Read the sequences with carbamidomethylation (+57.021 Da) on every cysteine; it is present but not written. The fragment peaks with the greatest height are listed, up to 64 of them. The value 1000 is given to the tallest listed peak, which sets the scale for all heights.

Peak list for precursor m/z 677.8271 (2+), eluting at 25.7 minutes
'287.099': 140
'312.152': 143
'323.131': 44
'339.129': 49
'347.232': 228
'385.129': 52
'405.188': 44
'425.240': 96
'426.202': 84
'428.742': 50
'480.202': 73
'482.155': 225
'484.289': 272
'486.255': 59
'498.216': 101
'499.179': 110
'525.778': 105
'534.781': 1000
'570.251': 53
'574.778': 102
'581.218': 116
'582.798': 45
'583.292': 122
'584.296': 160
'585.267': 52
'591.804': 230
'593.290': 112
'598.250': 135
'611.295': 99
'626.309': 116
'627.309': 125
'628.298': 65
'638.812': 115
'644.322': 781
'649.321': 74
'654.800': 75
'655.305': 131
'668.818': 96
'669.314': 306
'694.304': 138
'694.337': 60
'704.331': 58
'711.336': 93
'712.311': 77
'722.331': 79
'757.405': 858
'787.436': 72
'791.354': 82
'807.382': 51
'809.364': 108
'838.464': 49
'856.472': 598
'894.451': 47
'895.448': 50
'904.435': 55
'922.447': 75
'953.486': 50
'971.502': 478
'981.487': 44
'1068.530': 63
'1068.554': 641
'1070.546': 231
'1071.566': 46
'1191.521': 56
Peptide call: GDNPDVICHSLK
How sure: firm
Mods: only the fixed ones | Formula: C56H91N17O20S | Monoisotopic mass: 1353.6347 Da | Error: +3.6 ppm | Intensity explained: 75% | Neutral mass: 1353.640 Da | Order not fixed by the main ion series: S10-K12
Peak assignments: 534.781: y9^2+; 757.405: y6; 644.322: y5; 1068.554: y9; 856.472: y7; 971.502: y8; 669.314: p-NH3^2+; 484.289: y4; 591.804: y10^2+; 347.232: y3; 482.155: b5-NH3; 287.099: b3; 694.304: b7-NH3; 598.250: b6; 583.292: y10-NH3^2+; 581.218: b6-NH3; 626.309: y5-H2O; 499.179: b5; 525.778: y9-H2O^2+; 498.216: int. ICHS; 425.240: int. PDVI; 668.818: p-H2O^2+; 711.336: b7; 426.202: int. NPDV; 722.331: int. PDVICH; 649.321: y11^2+; 486.255: y8^2+; 1191.521: b11-NH3; 570.251: a6; 385.129: int. CHS; 953.486: y8-H2O; 428.742: y7^2+; 838.464: y7-H2O; 582.798: y10-H2O^2+

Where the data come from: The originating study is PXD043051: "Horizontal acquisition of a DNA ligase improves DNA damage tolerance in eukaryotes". Biological source: Adineta vaga. Recorded for this sample: material: whole animal soluble protein extract. The peptides come from proteins digested with trypsin. MS instrument: timsTOF Pro.